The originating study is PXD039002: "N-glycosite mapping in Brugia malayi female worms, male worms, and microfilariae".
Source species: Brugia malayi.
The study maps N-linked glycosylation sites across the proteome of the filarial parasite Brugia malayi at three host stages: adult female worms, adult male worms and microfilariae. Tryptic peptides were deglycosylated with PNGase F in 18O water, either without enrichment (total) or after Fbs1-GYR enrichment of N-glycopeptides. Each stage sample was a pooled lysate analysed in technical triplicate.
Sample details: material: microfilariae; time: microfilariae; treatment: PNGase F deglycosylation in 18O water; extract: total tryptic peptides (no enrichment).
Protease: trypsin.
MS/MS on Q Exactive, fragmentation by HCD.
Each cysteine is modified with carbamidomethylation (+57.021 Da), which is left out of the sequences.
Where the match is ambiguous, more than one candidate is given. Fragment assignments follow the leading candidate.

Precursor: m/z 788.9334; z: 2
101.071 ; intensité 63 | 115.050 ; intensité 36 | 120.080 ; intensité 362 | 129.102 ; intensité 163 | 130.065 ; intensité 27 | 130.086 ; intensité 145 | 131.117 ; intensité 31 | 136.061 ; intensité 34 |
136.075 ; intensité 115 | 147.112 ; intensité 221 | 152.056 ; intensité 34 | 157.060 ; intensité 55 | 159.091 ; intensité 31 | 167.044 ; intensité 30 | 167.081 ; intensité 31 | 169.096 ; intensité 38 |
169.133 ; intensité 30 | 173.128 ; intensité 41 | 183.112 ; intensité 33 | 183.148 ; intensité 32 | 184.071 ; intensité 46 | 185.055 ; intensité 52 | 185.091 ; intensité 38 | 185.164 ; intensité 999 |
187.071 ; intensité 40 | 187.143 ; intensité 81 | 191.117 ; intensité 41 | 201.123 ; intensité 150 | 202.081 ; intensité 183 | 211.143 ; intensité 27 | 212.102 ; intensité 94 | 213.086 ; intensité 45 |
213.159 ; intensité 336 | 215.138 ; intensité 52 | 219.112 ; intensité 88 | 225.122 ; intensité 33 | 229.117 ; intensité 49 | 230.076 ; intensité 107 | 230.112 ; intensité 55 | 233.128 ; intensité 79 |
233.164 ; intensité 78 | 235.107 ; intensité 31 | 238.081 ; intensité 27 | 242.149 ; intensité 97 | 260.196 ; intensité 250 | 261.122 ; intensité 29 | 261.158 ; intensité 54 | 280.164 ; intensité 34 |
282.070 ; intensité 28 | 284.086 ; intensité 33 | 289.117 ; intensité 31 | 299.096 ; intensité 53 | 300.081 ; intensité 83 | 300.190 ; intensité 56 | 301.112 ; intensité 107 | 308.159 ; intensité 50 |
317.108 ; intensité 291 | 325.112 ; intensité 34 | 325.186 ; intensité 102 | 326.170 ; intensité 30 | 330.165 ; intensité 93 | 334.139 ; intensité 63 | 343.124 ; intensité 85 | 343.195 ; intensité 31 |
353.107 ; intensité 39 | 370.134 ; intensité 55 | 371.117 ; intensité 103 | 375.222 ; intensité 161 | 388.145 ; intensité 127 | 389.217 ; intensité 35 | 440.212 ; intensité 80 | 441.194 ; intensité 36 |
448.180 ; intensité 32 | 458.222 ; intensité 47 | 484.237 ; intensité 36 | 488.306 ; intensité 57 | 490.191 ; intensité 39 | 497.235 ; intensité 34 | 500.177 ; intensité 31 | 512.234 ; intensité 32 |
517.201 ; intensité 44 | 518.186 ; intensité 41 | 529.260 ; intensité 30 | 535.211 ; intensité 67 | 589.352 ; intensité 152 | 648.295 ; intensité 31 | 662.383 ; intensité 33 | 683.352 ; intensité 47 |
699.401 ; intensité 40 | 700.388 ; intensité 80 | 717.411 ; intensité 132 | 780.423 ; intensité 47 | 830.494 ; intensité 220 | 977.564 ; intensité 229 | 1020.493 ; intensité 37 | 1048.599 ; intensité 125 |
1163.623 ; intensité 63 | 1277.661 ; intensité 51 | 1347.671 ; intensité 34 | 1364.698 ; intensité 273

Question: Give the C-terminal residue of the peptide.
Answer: K, lysine.

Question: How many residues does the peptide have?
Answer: It contains 14 residues.

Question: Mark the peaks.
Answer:
ion	m/z
imm(Q)	101.071
imm(F)	120.080
y1-H2O+	129.102
y1-NH3+	130.086
y1+	147.112
internal IS-CO	173.128
internal IS-H2O	183.112
internal SN-H2O	184.071
a2+	185.164
internal DA	187.071
internal TI-CO	187.143
internal AF-CO	191.117
internal IS	201.123
internal SN	202.081
internal QT-H2O	212.102
b2+	213.159
internal TI	215.138
internal AF	219.112
internal ID	229.117
internal ND	230.076
internal QT	230.112
internal FI-CO	233.164
internal IQ	242.149
y2+	260.196
internal FI	261.158
internal SND-H2O	299.096
b3+	300.190
internal NDA	301.112
internal SND	317.108
internal IQT-H2O	325.186
internal TID	330.165
internal DAF	334.139
internal IQT	343.195
y3+	375.222
internal SNDA	388.145
internal FIQ	389.217
internal NDAF	448.180
internal QTID	458.222
y4+	488.306
b5-NH3+	512.234
b5+	529.260
y5+	589.352
y6-H2O+	699.401
y6-NH3+	700.388
y6+	717.411
precursor-NH3++	780.423
y7+	830.494
y8+	977.564
y9+	1048.599
y10+	1163.623
y11+	1277.661
y12-NH3+	1347.671
y12+	1364.698

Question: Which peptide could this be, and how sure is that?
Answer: VISNDAFIQTIDLK, 0.99

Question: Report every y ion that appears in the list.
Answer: y1, y2, y3, y4, y5, y6, y7, y8, y9, y10, y11 and y12.

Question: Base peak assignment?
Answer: Peak m/z 185.164 -> a2+: the first 2 residues (VI), charge 1+, minus CO.